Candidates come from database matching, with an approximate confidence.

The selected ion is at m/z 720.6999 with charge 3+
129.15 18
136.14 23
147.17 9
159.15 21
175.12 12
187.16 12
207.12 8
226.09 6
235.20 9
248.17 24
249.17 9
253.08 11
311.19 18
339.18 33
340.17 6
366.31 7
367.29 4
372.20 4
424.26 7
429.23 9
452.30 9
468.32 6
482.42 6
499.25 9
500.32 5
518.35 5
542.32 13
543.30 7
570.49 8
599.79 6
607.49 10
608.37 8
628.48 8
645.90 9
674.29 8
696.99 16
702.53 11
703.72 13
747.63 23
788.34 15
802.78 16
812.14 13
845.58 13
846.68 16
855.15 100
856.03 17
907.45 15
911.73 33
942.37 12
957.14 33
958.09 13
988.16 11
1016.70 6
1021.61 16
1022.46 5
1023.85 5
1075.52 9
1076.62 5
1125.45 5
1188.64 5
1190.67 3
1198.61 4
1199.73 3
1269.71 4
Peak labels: {"y(1)+": 147.17, "y(2)+": 248.17, "y(7)+": 907.45, "y(8)++": 518.35, "y(9)+": 1198.61, "y(9)++": 599.79, "y(10)+": 1269.71, "y(11)++": 703.72, "y(12)++": 747.63, "y(14)++": 855.15, "y(14)+++": 570.49, "y(15)++": 911.73, "y(16)+++": 645.90, "b(2)+": 226.09, "b(3)+": 339.18, "b(4)+": 452.30, "b(10)+": 1125.45, "b(16)++": 957.14, "y(1)-H2O+": 129.15, "a(3)+": 311.19, "imm(Y)": 136.14, "y(9)+ isotope": 1199.73}
Putative peptide: [-17.0265]-QNLLSQSHAYQQFLRDTK
ID confidence: very strong
Calculated mass: 2159.0760 Da; Error: +0.9 ppm; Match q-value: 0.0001; From protein: Spectrin beta chain, non-erythrocytic 1 (Sptbn1, Q62261); Protein's organism: Mus musculus; Residues whose order the peaks leave open: Q1-N2, S5-Q6, Q12-D16

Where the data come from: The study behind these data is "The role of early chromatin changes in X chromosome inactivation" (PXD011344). The sample comes from Mus musculus. Sample details: strain: TX1072 female embryonic stem cell line or derived clone; material: embryonic stem cell nuclear extract; extract: anti-FLAG immunoprecipitation, on-bead digest. The protease used was trypsin. MS2 spectra: HCD, acquired on Orbitrap Fusion. The fragment scans are low resolution (about ±0.5 m/z).